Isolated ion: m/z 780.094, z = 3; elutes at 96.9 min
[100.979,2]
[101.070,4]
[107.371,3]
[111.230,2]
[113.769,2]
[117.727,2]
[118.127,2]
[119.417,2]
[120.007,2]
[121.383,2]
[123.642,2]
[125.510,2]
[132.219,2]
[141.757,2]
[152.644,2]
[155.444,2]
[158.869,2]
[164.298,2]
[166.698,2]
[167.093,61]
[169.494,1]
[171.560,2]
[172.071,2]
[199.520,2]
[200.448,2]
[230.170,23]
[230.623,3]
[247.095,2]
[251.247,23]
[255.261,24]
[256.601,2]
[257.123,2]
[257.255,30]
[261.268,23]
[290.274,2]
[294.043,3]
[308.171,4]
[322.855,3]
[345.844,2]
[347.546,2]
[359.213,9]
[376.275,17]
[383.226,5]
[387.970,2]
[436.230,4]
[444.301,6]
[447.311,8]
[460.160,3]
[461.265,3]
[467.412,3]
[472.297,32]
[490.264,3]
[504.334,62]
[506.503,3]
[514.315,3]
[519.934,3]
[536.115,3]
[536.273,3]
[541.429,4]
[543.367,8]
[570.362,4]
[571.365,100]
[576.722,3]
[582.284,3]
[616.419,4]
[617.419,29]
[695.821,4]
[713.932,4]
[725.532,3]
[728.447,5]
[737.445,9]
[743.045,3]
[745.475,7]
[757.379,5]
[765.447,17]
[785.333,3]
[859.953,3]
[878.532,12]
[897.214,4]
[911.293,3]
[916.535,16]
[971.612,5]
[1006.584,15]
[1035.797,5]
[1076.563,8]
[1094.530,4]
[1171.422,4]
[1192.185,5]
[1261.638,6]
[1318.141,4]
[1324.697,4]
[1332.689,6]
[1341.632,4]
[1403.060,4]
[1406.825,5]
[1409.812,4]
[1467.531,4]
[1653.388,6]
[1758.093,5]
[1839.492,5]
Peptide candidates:
1. (tmt)-EIVH(cam)LQAGQC(cam)GNQIGAK(tmt)	45%
2. (tmt)-EIVH(cam)IQAGQC(cam)GNQIGAK(tmt)	45%
Neutral mass: 2337.260 Da
What each peak is under the best match: 571.365 is b3, 504.334 is y3, 472.297 is b2, 617.419 is y4, 230.170 is whole tag, 765.447 is b4, 376.275 is y1, 916.535 is y7, 1006.584 is b6, 878.532 is b5, 737.445 is a4, 359.213 is b1, 1076.563 is y8, 447.311 is y2, 543.367 is a3, 745.475 is y5, 1261.638 is y10, 1332.689 is y11, 444.301 is a2, 728.447 is y5-NH3, 383.226 is b4^2+, 436.230 is H(cam)LQ internal, 101.070 is immonium Q, 308.171 is H(cam)L internal, 460.160 is QC(cam)GN internal, 257.123 is QAG internal, 172.071 is GN internal

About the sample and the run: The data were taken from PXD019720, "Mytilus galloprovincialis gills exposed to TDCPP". The sample is from Mytilus galloprovincialis. Cleavage enzyme: trypsin. For these measurements the instrument was LTQ Orbitrap Elite.